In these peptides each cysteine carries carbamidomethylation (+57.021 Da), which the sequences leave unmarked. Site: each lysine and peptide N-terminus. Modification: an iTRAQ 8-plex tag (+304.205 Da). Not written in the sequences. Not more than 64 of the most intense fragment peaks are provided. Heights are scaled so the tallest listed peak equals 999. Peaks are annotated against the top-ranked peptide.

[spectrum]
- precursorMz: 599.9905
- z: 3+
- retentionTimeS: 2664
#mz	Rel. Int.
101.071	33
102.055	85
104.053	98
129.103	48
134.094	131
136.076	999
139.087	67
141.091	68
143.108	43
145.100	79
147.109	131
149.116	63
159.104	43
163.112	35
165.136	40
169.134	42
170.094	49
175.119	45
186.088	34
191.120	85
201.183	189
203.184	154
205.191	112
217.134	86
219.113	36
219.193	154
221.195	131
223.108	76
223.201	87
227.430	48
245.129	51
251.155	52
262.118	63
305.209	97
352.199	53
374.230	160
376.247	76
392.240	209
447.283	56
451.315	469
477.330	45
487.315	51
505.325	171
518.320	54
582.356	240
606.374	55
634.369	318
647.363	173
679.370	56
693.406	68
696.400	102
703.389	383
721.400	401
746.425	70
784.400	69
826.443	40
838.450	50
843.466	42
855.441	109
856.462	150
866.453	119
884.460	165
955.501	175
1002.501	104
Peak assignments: 451.315 is y1 +K | 582.356 is y2 +M | 696.400 is y3 +N | 843.466 is y4 +F | 392.240 is b1 +S | 505.325 is b2 +L | 634.369 is b3 +E | 721.400 is b4 +S | 884.460 is b5 +Y | 955.501 is b6 +A | 679.370 is y3-NH3 | 826.443 is y4-NH3 | 487.315 is b2-H2O | 703.389 is b4-H2O | 866.453 is b5-H2O | 477.330 is a2 | 606.374 is a3 | 693.406 is a4 | 856.462 is a5 | 219.113 is internal AF | 262.118 is internal FN | 102.055 is immonium E | 104.053 is immonium M | 136.076 is immonium Y | 305.209 is cleaved tag
Suggested sequence: SLESYAFNMK (99%)
Formula: C67[13C]14H128N18[15N]2O23S
Calculated monoisotopic mass: 1796.9592 Da
Backbone bonds with an ion: 9 of 9
Observed mass: 1796.950 Da
Order not shown by the fragments: none

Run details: The sample was prepared from Capra hircus. Sample conditions: strain: Anhui white goat; material: ovary; itraq mix: prepubertal and pubertal ovaries. Proteolytic enzyme: trypsin. Instrument for these spectra: Q Exactive HF.